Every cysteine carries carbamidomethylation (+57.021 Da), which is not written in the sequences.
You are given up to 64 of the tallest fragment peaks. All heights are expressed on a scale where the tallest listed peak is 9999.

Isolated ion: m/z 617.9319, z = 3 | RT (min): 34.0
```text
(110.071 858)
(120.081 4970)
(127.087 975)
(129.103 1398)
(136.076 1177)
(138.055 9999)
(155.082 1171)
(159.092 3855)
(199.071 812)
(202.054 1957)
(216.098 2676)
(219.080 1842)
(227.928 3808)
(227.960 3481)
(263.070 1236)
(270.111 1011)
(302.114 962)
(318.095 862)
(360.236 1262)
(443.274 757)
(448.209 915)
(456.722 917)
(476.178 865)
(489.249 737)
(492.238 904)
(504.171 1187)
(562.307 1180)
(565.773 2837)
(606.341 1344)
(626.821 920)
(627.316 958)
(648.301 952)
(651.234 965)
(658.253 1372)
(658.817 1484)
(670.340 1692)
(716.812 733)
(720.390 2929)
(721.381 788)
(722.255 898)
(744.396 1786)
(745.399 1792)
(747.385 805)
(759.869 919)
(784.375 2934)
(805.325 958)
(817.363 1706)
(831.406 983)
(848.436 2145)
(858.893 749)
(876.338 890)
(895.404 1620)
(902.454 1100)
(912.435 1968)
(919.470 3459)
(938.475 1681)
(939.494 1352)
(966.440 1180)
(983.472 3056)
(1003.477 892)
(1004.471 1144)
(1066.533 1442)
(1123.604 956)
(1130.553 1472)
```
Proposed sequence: AM[Oxidation]DSDWFAQNYM[Oxidation]GRK [99%]
Chemical formula: C79H114N22O26S2; Explained intensity: 46%; Bonds covered: 8 of 14; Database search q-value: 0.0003; Order not fixed by the main ion series: A1-M2, D3-D5, Y11-M12, G13-K15
Peak annotations: 120.081 (immonium F); 159.092 (immonium W); 919.470 (y8-CH4SO); 983.472 (y8); 784.375 (y6); 565.773 (y9^2); 848.436 (y7-CH4SO); 912.435 (y7); 219.080 (b2); 817.363 (y13^2); 670.340 (y5); 895.404 (y7-NH3); 658.817 (y10^2); 1130.553 (y9); 129.103 (y1-H2O); 360.236 (y3); 504.171 (internal DSDW); 966.440 (y8-NH3); 136.076 (immonium Y); 155.082 (b2-CH4SO); 270.111 (b3-CH4SO); 456.722 (y7^2); 448.209 (y7-NH3^2); 492.238 (y8^2); 722.255 (b6); 318.095 (internal DSD); 443.274 (y4-CH4SO)

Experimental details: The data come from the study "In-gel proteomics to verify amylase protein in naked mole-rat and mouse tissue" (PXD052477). The study covers Mus musculus and Heterocephalus glaber. Experimental condition: extract: in-gel tryptic digest. The protease here was trypsin. Fragmentation by HCD; spectra measured on Orbitrap Exploris 480.